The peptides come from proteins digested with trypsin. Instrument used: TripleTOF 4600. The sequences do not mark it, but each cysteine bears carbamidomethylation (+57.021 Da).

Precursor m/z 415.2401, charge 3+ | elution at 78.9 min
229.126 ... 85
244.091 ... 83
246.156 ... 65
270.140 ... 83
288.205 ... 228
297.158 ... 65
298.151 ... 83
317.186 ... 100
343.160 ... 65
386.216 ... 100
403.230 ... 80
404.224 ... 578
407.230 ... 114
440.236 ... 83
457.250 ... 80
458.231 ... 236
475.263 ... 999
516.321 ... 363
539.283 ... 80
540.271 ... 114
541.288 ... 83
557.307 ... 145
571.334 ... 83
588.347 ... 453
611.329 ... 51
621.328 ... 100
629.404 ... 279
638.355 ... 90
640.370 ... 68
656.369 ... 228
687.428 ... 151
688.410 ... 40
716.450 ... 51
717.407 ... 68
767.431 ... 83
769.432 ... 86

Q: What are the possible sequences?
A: {"TLNEVVIASAAR": "near certain"}

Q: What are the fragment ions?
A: y2-NH3 = 229.126 | y2 = 246.156 | internal-NEV = 343.160 | y4-H2O = 386.216 | y4 = 404.224 | y5-H2O = 457.250 | b4 = 458.231 | y5 = 475.263 | b5-H2O = 539.283 | b5-NH3 = 540.271 | y6 = 588.347 | b6-H2O = 638.355 | b6 = 656.369 | y7 = 687.428 | b7 = 769.432

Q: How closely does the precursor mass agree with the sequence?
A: We calculate m/z 415.2383, so the error is +4.2 ppm.

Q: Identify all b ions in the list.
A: b4, b6 and b7.

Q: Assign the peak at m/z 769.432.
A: The peak at m/z 769.432 is b7: the first 7 residues (TLNEVVI), charge 1+.